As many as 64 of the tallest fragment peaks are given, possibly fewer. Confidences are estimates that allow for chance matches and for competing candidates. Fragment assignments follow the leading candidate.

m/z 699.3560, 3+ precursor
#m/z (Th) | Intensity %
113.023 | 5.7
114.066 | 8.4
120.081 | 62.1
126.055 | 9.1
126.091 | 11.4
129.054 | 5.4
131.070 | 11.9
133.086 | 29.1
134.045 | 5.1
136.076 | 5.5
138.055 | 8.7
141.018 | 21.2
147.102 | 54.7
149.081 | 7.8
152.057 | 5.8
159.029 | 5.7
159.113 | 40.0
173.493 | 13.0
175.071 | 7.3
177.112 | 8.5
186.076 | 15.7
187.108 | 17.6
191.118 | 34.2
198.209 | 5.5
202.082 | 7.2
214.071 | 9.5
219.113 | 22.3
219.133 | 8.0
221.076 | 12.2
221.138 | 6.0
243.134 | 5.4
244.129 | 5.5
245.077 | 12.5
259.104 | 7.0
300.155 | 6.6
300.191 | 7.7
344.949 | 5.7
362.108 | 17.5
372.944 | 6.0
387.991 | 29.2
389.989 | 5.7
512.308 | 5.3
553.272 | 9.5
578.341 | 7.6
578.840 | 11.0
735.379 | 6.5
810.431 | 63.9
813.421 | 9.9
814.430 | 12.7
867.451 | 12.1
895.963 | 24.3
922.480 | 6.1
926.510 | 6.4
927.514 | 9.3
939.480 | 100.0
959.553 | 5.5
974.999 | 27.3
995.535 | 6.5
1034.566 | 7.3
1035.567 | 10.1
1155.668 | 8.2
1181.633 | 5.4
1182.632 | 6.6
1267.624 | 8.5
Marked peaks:
mz,ion
939.480,y16²⁺
810.431,y13²⁺
120.081,immonium F
191.118,a2
974.999,y17²⁺
895.963,y15²⁺
219.113,b2
245.077,internal ED
867.451,y14²⁺
813.421,y6
553.272,y4
1267.624,y10
259.104,internal SGN
926.510,y7
136.076,immonium Y
Sequences that fit: {"FASGNPVRPEDIIFSYQR": "near certain"}
Calculated monoisotopic mass: 2095.0487 Da | Precursor error: -1.2 ppm | Matched intensity: 43% | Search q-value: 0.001

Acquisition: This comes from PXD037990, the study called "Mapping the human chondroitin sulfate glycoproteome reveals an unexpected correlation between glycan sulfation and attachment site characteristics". Sample details: organism: Homo sapiens; material: urine; clinical group: healthy; extract: strong anion exchange enriched chondroitin sulfate glycopeptides. Peptides were generated by digestion with trypsin. MS/MS on Orbitrap Fusion, fragmentation by HCD.